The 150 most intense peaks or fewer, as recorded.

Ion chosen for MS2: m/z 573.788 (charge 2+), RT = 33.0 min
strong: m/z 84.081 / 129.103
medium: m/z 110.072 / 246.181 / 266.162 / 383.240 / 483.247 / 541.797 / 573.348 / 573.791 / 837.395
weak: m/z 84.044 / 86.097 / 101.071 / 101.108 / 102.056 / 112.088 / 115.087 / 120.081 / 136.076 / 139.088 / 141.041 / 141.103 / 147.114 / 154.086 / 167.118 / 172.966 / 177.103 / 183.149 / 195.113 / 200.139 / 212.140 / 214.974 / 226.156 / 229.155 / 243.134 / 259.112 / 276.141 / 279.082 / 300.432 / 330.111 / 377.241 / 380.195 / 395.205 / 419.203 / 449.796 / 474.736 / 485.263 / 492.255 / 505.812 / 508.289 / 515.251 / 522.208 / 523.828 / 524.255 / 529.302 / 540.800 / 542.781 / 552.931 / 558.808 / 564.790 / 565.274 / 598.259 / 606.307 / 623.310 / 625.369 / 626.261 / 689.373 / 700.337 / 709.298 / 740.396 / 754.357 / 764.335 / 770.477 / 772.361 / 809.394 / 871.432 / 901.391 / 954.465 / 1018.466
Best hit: KM[Oxidation]MDLEHKV
Reliability: 99%
Close rivals: n/a
PTMs: oxidation on M2
Chemical formula: C48H83N13O15S2
Calculated monoisotopic mass: 1145.5573 Da
Matched intensity: 44%
Bonds covered: 7 of 8
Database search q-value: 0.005
From protein: Chromodomain-helicase-DNA-binding protein 7 (CHD7, Q9P2D1)
Protein positions: 1122-1130
Observed mass: 1145.561 Da
Labelled peaks: 246.18 y_2 +KV, 383.24 y_3 +H, 625.37 y_5 +LE, 740.40 y_6 +D, 871.43 y_7 +M, 1018.47 y_8 +M[Oxidation], 276.14 b_2 +KM[Oxidation], 522.21 b_4 +MD, 764.34 b_6 +LE, 901.39 b_7 +H, 515.25 b_8++ +K, 229.16 y_2-NH3, 212.14 b_2-CH4SO, 259.11 b_2-NH3, 700.34 b_6-CH4SO, 837.40 b_7-CH4SO, 101.11 a_1, 564.79 parent-H2O++, 565.27 parent-NH3++, 573.79 parent++, 380.20 internal LEH, 395.21 internal EHK, 508.29 internal LEHK, 84.04 immonium E-H2O, 84.08 immonium K-NH3, 86.10 immonium L/I, 102.06 immonium E, 110.07 immonium H

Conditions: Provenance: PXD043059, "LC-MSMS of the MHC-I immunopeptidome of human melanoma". Species sampled: Homo sapiens. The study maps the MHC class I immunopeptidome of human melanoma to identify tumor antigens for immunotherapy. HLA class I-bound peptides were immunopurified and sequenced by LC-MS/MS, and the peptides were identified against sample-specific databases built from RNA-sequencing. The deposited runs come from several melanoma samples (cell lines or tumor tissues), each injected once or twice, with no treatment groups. Sample conditions: extract: MHC class I immunoprecipitated peptides. Protease digestion: not performed. The mass spectrometer was orbitrap.